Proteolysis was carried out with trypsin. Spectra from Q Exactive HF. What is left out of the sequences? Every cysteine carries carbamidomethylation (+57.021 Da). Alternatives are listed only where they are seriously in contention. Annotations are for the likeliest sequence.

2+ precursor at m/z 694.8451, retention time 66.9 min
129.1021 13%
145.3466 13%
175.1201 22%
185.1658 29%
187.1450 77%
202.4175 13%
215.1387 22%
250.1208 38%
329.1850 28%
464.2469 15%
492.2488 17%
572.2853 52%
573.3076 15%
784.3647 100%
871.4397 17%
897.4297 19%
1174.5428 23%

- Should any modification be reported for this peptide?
  None.

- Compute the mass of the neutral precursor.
  1387.676 Da [(m/z − 1.00728) × 2].

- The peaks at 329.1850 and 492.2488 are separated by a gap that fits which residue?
  Peak-to-peak difference 163.0638; matches tyrosine (Y), residue mass 163.0633.

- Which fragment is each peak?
  175.1201: y1 +R, 572.2853: y4 +YYA, 784.3647: y6 +PD, 897.4297: y7 +I, 1174.5428: y9 +NY, 215.1387: b2 +TL, 329.1850: b3 +N, 492.2488: b4 +Y, 187.1450: a2

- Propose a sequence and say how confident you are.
  TLNYIPDYYAR, firm, 99%

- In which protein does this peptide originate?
  Sugar-binding transcriptional regulator, LacI family (SP_1799, A0A0H2URJ9, Streptococcus pneumoniae), residues 48 to 58.

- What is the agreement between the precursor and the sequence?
  The error is -1.1 ppm, given a calculated m/z of 694.8459.

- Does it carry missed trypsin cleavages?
  None.